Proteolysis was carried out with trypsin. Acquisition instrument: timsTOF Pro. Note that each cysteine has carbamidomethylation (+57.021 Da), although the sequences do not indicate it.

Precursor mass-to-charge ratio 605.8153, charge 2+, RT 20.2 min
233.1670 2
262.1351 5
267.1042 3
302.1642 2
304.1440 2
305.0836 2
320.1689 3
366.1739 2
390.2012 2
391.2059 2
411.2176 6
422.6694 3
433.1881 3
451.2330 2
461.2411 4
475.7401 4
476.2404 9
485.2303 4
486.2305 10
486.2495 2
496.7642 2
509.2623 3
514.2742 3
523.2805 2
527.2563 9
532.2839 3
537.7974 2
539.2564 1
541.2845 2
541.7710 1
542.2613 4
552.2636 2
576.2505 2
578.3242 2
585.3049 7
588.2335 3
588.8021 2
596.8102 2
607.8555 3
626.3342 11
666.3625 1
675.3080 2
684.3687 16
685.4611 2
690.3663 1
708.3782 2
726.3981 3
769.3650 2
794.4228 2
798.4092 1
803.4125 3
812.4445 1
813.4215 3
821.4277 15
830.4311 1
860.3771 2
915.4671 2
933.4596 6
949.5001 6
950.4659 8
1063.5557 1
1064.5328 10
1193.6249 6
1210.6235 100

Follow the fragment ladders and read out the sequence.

For the precursor at m/z 605.8153 in charge state 2+, the neutral mass is 1209.616 Da.

y ions read from the C-terminal end; the starting point is water plus a proton (19.018):
y2 262.1351: +243.1173 = perhaps D + K, or G + W, or R + S (order unknown)
y4 486.2305: +224.0954 = perhaps H + S (order unknown)
y5 585.3049: +99.0744 = V
y6 684.3687: +99.0638 = V
y7 821.4277: +137.0590 = H
y8 950.4659: +129.0382 = E
y9 1063.5557: +113.0898 = L/I
What remains between the final y ion and the whole peptide (MH+)? 147.07 = F

b ladder, read from the N-terminal end, beginning with a proton (1.007):
b? 390.2012: +389.1939 = a gap of unknown composition
b? 527.2563: +137.0551 = H
b? 626.3342: +99.0779 = V
b? 812.4445: +186.1103 = perhaps S + V (order unknown)
b? 949.5001: +137.0556 = H
b? 1064.5328: +115.0327 = D
Spacing between the final b ion and MH+ minus water: 128.08 = K

Between the cleavages of b 812.4445 and y 486.2305, by the precursor mass: 87.04 = S

Peptide match FLEHVVSHDK; calc. mass 1209.614 Da. Telling L from I takes more than these masses.

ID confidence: 99%
Fragment matches: 233.1670 a2, 262.1351 y2, 390.2012 b3, 411.2176 y7^2, 475.7401 y8^2, 486.2305 y4, 523.2805 y9-H2O^2, 527.2563 b4, 532.2839 y9^2, 585.3049 y5, 596.8102 precursor-H2O^2, 626.3342 b5, 666.3625 y6-H2O, 684.3687 y6, 794.4228 b7-H2O, 803.4125 y7-H2O, 812.4445 b7, 821.4277 y7, 933.4596 y8-NH3, 949.5001 b8, 950.4659 y8, 1063.5557 y9, 1064.5328 b9, 1210.6235 precursor